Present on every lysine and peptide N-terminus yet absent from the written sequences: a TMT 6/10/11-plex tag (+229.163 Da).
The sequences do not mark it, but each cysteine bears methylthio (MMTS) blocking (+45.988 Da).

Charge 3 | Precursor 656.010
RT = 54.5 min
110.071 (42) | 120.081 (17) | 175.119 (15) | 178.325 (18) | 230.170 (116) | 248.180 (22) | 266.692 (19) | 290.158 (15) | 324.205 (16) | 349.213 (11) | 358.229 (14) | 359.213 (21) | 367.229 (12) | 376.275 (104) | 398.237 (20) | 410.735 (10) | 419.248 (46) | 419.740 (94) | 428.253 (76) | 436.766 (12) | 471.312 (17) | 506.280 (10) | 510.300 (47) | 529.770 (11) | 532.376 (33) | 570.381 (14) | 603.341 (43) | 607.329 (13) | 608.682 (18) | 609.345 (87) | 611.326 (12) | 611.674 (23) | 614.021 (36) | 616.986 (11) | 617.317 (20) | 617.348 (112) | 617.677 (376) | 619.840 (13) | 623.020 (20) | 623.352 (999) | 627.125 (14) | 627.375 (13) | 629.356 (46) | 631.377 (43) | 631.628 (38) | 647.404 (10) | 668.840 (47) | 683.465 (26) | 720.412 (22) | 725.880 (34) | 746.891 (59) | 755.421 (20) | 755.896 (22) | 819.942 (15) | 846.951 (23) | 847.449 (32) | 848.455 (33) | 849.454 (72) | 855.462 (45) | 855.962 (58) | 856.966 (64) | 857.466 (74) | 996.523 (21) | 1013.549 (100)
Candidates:
1. EFTLEFS(ph)RDRK | 99%
PTMs: phosphorylation on S7
Formula: C79[13C]8H139N20[15N]2O27P
Calculated mass: 1965.0127 Da
Share of listed intensity explained: 47%
Bonds covered: 9 of 10
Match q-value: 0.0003
Neutral mass: 1965.008 Da
Order not fixed by the main ion series: S7-R8
Fragment assignments: 623.35 parent-H3PO4+++, 230.17 tag ion, 376.28 y1, 849.45 b5, 746.89 b10-H3PO4++, 668.84 b9-H3PO4++, 510.30 y6-H3PO4++, 532.38 y2, 720.41 b4, 996.52 b6, 359.21 b1, 755.42 y10-H3PO4++, 266.69 y2++, 120.08 imm F, 324.21 y3++, 607.33 b3, 611.33 b8-H3PO4++, 436.77 y5-H3PO4++, 506.28 b2, 647.40 y3

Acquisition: The biological source of the sample is Mus musculus. Recorded for this sample: strain: C57BL/6J; material: quadriceps muscle; extract: TiO2 phosphopeptide enrichment (acetyl-lysine flow-through); sex: female; mixed groups: young, aged, aged + Corylin, pooled reference. Digestion enzyme: trypsin. Acquisition was done on Orbitrap Fusion Lumos.